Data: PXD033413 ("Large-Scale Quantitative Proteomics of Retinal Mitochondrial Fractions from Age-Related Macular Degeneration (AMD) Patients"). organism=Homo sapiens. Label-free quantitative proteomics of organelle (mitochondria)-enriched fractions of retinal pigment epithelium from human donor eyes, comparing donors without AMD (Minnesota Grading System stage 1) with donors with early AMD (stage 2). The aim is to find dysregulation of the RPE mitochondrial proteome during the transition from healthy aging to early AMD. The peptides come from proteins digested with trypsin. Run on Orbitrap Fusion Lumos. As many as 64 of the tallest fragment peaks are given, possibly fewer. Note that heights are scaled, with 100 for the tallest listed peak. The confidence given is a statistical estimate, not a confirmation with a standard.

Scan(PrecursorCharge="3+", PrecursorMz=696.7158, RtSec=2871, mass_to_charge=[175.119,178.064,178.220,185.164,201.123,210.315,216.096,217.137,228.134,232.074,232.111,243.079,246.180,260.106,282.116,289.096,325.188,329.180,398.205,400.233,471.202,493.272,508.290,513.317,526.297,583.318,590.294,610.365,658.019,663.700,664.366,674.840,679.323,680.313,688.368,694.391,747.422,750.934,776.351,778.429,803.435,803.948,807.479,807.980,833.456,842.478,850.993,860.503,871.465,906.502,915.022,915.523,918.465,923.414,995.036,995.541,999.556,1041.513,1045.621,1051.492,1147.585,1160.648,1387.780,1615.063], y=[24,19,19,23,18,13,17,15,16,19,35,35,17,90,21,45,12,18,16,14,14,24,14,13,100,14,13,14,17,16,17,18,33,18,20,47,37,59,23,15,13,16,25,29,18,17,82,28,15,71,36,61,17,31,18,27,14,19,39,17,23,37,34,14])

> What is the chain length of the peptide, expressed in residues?
Its length is 18 residues.

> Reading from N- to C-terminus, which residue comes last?
Lysine, i.e. K.

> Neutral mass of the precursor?
2087.126 Da. Working: subtract the proton mass 1.00728 from the m/z, then multiply by 3.

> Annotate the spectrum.
246.180 y2
610.365 y5
747.422 y6
860.503 y7
1045.621 y9
1160.648 y10
1387.780 y12
694.391 y12++
750.934 y13++
807.479 y14++
850.993 y15++
915.022 y16++
995.036 y17++
260.106 b2
842.478 y15-NH3++
906.502 y16-NH3++
232.111 a2
201.123 int(SL)
216.096 int(QS)
228.134 int(IN)
289.096 int(C[+57.0215]Q)
329.180 int(QSL)
807.980 y14++ M+1
915.523 y16++ M+1
995.541 y17++ M+1

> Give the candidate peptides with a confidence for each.
#1 VC[+57.0215]QSLINLDGKLHQHVVK: near certain, 99%

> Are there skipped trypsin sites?
1 in total, after K11.

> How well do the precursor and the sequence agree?
m/z (calc) = 696.7176; error = -2.6 ppm.

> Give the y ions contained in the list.
y2, y5, y6, y7, y9, y10, y12, y13, y14, y15, y16 and y17.